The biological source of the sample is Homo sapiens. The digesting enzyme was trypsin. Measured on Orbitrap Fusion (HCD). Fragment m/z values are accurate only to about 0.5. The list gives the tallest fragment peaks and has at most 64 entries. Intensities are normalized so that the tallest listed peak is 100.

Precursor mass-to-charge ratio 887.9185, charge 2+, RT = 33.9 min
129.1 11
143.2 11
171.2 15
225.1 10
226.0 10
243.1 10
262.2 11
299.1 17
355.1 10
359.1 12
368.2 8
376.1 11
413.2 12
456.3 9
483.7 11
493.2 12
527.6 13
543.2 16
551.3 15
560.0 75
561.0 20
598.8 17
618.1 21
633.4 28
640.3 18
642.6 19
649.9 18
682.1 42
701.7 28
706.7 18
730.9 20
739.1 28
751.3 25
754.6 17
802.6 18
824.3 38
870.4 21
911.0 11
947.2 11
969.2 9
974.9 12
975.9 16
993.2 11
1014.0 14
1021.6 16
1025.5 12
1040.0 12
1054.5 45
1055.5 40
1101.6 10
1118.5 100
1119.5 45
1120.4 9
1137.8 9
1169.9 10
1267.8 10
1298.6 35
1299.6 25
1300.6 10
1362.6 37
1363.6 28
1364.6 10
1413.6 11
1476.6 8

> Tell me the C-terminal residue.
Arginine, R.

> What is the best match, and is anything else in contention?
- GLQNPFPQQM(ox)QNNSR, 99%

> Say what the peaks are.
1118.5 y9, 560.0 y9++, 1119.5 y9 iso1, 682.1 y11++, 1362.6 y11, 739.1 y12++, 633.4 y10++, 1363.6 y11 iso1, 618.1 y5, 640.3 b6-NH3, 754.6 b7, 299.1 b3, 1021.6 y8, 171.2 b2, 359.1 y3-NH3, 493.2 b5-NH3, 413.2 b4, 143.2 a2, 376.1 y3, 262.2 y2, 1101.6 y9-NH3, 1476.6 y12